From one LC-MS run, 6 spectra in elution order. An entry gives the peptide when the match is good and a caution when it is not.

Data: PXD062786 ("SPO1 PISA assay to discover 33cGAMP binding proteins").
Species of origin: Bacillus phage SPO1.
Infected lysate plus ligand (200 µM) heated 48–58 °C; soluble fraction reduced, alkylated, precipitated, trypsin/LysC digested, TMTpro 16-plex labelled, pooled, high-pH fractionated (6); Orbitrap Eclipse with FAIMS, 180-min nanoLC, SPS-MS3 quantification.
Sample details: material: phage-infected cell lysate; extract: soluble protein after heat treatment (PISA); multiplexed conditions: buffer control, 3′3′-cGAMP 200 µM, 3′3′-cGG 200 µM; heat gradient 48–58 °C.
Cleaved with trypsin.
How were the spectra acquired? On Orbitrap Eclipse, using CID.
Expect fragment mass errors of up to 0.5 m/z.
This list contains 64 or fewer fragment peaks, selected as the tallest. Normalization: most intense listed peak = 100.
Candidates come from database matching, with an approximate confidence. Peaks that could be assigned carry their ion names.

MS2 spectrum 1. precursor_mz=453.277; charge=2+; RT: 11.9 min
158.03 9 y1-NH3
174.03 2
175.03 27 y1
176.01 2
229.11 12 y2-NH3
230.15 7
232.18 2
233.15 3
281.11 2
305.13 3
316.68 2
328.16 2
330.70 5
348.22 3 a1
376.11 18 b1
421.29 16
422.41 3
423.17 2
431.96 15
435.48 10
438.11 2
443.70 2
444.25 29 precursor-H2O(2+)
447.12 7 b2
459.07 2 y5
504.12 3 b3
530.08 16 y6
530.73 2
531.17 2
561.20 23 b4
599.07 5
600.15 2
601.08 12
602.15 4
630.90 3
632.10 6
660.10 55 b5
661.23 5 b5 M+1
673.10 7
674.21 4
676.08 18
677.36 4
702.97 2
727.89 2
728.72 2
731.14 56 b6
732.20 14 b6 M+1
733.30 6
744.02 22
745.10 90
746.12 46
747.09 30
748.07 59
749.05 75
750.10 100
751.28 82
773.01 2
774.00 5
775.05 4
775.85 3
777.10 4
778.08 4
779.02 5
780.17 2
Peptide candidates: {"[TMTpro]-AAGGVAR": 0.75, "none of these": 0.25}

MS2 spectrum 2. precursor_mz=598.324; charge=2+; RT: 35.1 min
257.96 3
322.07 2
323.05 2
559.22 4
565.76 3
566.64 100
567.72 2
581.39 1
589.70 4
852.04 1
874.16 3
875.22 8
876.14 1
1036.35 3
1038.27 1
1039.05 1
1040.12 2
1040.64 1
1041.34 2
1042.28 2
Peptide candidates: unassigned

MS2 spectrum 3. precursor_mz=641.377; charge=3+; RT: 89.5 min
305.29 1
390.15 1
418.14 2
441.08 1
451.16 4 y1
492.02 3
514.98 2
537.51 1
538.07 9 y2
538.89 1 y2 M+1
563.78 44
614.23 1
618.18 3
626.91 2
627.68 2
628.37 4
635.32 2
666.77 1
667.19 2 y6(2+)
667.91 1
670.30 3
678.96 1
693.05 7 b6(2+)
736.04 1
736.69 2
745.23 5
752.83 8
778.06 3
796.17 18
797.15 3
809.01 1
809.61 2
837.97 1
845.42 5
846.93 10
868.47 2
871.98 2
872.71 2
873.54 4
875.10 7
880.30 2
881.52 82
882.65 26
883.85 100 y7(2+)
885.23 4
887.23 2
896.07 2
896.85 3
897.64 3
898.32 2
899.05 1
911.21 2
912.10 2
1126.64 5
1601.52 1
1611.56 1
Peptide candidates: {"[Acetyl]-NK[TMTpro]TK[TMTpro]M[Oxidation]DSK[TMTpro]": 0.30, "none of these": 0.70}

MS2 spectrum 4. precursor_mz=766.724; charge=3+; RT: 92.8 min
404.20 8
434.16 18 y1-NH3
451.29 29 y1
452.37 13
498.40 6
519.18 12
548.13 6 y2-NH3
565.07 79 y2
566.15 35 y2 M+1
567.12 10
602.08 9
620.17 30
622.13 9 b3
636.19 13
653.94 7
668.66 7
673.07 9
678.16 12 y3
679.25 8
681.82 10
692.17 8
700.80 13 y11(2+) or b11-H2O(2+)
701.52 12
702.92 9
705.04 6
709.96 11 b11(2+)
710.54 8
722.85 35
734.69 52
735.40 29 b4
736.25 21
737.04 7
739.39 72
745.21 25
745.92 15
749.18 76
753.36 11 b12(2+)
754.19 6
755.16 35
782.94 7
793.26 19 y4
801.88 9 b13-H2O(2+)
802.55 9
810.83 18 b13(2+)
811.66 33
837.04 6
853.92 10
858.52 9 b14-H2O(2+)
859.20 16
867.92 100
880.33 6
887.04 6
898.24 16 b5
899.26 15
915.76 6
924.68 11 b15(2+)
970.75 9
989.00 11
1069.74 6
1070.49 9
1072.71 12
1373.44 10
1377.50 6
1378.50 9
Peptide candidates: {"[TMTpro]-GM[Oxidation]IIYSM[Oxidation]DGGGSDINK[TMTpro]": 0.95}
Modifications: a TMTpro tag on the N-terminus, oxidation on M2, oxidation on M7 and a TMTpro tag on K16 | Elemental formula: C85[13C]14H162N20[15N]4O33S2 | Organism: Bacillus phage

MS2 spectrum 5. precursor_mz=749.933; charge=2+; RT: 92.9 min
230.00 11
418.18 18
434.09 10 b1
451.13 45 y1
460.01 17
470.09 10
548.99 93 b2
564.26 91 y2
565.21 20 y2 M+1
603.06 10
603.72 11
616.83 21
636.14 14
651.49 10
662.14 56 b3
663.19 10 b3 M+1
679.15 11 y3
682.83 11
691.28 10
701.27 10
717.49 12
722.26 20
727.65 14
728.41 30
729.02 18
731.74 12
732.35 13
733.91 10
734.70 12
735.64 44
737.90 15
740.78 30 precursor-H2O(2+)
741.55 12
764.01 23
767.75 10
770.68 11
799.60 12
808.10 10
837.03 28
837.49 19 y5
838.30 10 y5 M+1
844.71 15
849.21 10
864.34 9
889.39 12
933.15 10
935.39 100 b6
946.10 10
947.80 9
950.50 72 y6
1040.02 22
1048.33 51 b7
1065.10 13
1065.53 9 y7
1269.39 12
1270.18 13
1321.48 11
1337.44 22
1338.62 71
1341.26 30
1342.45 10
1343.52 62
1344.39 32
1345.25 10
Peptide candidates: {"[TMTpro]-EDITGDLK[TMTpro]": 0.65, "none of these": 0.35}

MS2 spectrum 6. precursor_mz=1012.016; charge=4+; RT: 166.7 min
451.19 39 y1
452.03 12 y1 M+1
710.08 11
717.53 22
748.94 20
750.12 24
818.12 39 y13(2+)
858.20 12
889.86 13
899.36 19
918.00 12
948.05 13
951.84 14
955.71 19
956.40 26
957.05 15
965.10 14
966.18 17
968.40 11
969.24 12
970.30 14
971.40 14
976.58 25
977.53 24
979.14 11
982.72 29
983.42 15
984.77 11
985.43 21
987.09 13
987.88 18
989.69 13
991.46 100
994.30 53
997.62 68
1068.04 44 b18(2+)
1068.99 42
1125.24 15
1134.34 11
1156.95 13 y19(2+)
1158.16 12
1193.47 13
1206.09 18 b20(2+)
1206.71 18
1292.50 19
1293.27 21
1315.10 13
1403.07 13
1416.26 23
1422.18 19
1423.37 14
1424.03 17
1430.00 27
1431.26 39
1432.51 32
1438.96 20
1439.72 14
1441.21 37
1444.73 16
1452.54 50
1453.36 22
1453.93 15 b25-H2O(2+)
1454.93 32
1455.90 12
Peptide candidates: {"[TMTpro]-M[Oxidation]PGVTDANVNLATETSNVIYDPAETGTAAIQEK[TMTpro]": 0.65, "none of these": 0.35}